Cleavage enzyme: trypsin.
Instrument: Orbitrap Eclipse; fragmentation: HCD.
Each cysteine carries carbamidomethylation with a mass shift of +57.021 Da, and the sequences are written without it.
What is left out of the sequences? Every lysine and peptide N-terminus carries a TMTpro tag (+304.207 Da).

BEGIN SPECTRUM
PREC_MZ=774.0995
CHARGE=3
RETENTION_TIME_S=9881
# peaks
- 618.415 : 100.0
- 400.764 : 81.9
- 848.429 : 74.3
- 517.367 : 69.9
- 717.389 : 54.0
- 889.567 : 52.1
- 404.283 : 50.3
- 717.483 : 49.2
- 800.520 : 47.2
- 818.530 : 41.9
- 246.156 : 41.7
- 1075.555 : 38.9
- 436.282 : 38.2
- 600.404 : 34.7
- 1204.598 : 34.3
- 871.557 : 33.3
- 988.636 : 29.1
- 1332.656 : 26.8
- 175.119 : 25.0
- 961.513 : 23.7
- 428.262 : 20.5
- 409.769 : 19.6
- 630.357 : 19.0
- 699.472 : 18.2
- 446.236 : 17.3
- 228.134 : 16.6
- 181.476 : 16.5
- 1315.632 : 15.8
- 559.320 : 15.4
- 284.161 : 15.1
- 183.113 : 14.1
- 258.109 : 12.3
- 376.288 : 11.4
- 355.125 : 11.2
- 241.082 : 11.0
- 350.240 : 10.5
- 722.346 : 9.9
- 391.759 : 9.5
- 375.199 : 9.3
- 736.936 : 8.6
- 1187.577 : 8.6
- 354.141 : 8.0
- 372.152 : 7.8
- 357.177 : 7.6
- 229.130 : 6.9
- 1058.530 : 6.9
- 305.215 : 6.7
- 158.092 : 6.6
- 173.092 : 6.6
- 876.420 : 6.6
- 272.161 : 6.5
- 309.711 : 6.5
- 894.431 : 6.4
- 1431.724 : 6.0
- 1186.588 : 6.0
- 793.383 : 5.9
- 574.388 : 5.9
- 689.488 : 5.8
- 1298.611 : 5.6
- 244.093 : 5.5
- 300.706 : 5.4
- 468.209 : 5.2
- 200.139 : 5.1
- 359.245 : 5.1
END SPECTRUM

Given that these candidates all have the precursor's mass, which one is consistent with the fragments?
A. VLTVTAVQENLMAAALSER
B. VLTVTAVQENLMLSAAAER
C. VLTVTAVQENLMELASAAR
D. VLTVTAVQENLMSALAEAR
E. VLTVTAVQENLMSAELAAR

D fits best. Matches (b and y ions) = 15 for A, 17 for B, 16 for C, 20 for D and 18 for E.

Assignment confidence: 99%
Ions assigned: 158.092 [y1-NH3], 173.092 [TA internal], 175.119 [y1], 200.139 [VQ-CO internal], 228.134 [VQ internal], 229.130 [y2-NH3], 244.093 [EN internal], 246.156 [y2], 258.109 [QE internal], 272.161 [VTA internal], 305.215 [tag ion], 354.141 [QEN-H2O internal], 357.177 [VQE internal], 372.152 [QEN internal], 375.199 [y3], 376.288 [a1], 404.283 [b1], 446.236 [y4], 517.367 [b2], 559.320 [y5], 600.404 [b3-H2O], 618.415 [b3], 630.357 [y6], 689.488 [a4], 699.472 [b4-H2O], 717.389 [y7], 717.483 [b4], 800.520 [b5-H2O], 818.530 [b5], 848.429 [y8], 871.557 [b6-H2O], 889.567 [b6], 961.513 [y9], 988.636 [b7], 1058.530 [y10-NH3], 1075.555 [y10], 1186.588 [y11-H2O], 1187.577 [y11-NH3], 1204.598 [y11], 1315.632 [y12-NH3], 1332.656 [y12], 1431.724 [y13]
Probably mixed in: ACADATLSQITNNIDPVGR (3+, m/z 774.07): 428.262 [y4], 722.346 [b4], 793.383 [b5], 894.431 [b6]